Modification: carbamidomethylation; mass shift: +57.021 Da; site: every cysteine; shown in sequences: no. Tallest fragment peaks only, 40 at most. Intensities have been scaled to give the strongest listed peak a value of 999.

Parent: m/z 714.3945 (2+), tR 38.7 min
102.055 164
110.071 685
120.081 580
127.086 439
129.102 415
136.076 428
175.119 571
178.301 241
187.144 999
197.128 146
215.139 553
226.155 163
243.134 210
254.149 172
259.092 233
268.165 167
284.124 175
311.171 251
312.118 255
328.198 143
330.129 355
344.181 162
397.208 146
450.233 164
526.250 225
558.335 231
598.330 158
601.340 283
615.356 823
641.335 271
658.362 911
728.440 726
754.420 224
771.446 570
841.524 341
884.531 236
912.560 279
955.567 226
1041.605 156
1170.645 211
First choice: TLEEAIIGPTK(carb)GR
Estimated confidence: 0.85
Not ruled out: none of these - 0.15
Modified residues: carbamylation on K11
Precursor error: -2.5 ppm
Intensity explained: 51%
Protein: Ribosome maturation protein SBDS (O3P69_015890, A0AAW0T8Q1)
Taxon: Scylla paramamosain
Residues the ladder does not order: T1-L2, P9-G12
Annotated peaks:
102.055	imm. E
175.119	y1
187.144	a2
197.128	b2-H2O
215.139	b2
243.134	int(LE)
259.092	int(EE)
268.165	int(IGP)
312.118	int(EEA-H2O)
330.129	int(EEA)
344.181	b3
526.250	b5-H2O
598.330	y11-H2O++
601.340	y5
641.335	y6-NH3
658.362	y6
754.420	y7-NH3
771.446	y7
884.531	y8
955.567	y9

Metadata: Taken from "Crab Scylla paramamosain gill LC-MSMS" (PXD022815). The sample material stems from Scylla paramamosain. Digest: trypsin. How were the spectra acquired? On Orbitrap Fusion Lumos, using HCD.